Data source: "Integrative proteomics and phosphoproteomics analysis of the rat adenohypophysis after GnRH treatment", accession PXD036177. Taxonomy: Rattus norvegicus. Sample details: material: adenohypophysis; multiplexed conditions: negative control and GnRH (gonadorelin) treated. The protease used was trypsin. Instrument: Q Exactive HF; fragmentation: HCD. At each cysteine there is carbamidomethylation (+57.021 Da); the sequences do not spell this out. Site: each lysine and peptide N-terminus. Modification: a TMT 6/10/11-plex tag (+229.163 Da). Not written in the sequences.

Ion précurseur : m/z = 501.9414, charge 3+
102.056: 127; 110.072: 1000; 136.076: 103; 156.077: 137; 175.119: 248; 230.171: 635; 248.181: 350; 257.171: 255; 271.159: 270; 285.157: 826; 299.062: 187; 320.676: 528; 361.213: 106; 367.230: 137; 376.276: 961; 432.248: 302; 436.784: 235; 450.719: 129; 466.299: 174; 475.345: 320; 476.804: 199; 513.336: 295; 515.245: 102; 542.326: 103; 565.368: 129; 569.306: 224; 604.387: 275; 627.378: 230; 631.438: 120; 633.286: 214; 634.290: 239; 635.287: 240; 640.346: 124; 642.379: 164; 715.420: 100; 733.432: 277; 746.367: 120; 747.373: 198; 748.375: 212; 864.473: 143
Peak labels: 376.28 y1; 475.35 y2; 604.39 y3; 733.43 y4; 864.47 y5; 361.21 b1; 432.25 b2; 569.31 b3; 285.16 b3++; 640.35 b4; 320.68 b4++; 450.72 b6++; 515.25 b7++; 715.42 y4-H2O; 102.06 imm. E; 110.07 imm. H; 230.17 cleaved tag
Interpretation: MAHAMEEVK [very strong]
Molecular formula: C59[13C]8H112N14[15N]2O18S2; Monoisotopic mass: 1502.7991 Da; Precursor mass error: +2.2 ppm; Share of listed intensity explained: 58%; Cleavages seen: 8 of 8; Species: Rattus norvegicus; Order taken from the database: none